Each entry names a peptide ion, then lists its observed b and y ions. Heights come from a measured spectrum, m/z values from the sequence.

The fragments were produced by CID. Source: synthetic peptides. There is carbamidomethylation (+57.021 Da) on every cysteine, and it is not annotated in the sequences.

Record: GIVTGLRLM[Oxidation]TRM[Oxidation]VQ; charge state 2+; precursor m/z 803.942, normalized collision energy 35
246.145 3 y2
270.181 3 b3
371.229 5 b4
393.180 2 y3
405.763 2 b8^2
428.250 3 b5
479.281 1 b9^2
533.778 1 y8^2
541.334 12 b6
549.281 9 y4
607.856 41 b11^2
650.329 23 y5
669.355 21 y11^2
681.373 27 b12^2
697.436 30 b7
718.889 18 y12^2
730.907 100 b13^2
775.431 15 y13^2
797.364 1 y6
810.520 8 b8
910.448 13 y7
957.555 13 b9
1058.603 7 b10
1066.550 1 y8
1214.704 6 b11
1236.655 1 y10
1337.703 1 y11
1361.739 4 b12
1460.808 7 b13

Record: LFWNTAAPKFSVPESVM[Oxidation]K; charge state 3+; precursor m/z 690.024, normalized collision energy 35
197.112 1 y3^2
261.160 7 b2
294.148 1 y2
353.676 14 y6^2
393.217 1 y3
403.210 1 y7^2
446.726 1 y8^2
447.239 2 b3
480.249 2 y4
515.279 1 b9^2
520.260 1 y9^2
561.282 2 b4
584.308 1 y10^2
588.814 2 b10^2
609.291 2 y5
632.834 13 y11^2
662.330 5 b5
668.352 16 y12^2
681.864 10 b12^2
703.871 14 y13^2
706.344 42 y6
730.390 1 b13^2
733.367 3 b6
754.395 9 y14^2
794.912 1 b14^2
804.404 4 b7
805.412 5 y7
811.416 17 y15^2
838.428 1 b15^2
887.962 1 b16^2
892.444 2 y8
901.457 1 b8
904.456 100 y16^2
961.479 2 b17^2
977.990 7 y17^2
1029.552 1 b9
1039.513 1 y9
1167.608 1 y10
1176.620 1 b10
1263.652 1 b11
1264.661 1 y11
1362.720 4 b12

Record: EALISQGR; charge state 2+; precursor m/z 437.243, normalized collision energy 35
175.119 1 y1
201.087 4 b2
224.119 1 y4^2
232.140 8 y2
280.661 2 y5^2
314.171 7 b3
337.203 6 y6^2
360.199 9 y3
372.722 1 y7^2
427.255 9 b4
447.231 100 y4
514.287 1 b5
560.315 19 y5
642.346 1 b6
673.399 6 y6
699.367 1 b7
744.436 1 y7

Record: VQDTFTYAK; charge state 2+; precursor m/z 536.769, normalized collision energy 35
218.150 1 y2
228.134 23 b2
315.168 1 y5^2
343.161 6 b3
365.692 1 y6^2
381.213 3 y3
423.206 1 y7^2
444.209 3 b4
482.261 4 y4
487.235 13 y8^2
591.277 1 b5
629.329 6 y5
692.325 1 b6
730.377 11 y6
845.404 100 y7
855.388 1 b7
926.425 1 b8
973.463 5 y8

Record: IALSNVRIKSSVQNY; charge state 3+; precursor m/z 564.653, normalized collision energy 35
182.081 11 y1
185.128 32 b2
296.124 23 y2
298.213 8 b3
377.732 1 b7^2
385.245 2 b4
413.209 1 y7^2
424.183 4 y3
434.274 1 b8^2
469.751 1 y8^2
499.287 38 b5
523.251 1 y4
547.801 8 y9^2
585.354 1 b11^2
597.336 7 y10^2
598.356 6 b6
610.283 1 y5
634.888 7 b12^2
654.357 13 y11^2
697.873 100 y12^2
698.917 86 b13^2
754.415 4 y13^2
789.934 95 y14^2
825.410 1 y7
867.541 6 b8
938.494 1 y8
995.636 1 b9
1082.668 1 b10
1094.595 1 y9
1169.700 1 b11
1394.739 1 y12
1396.827 1 b13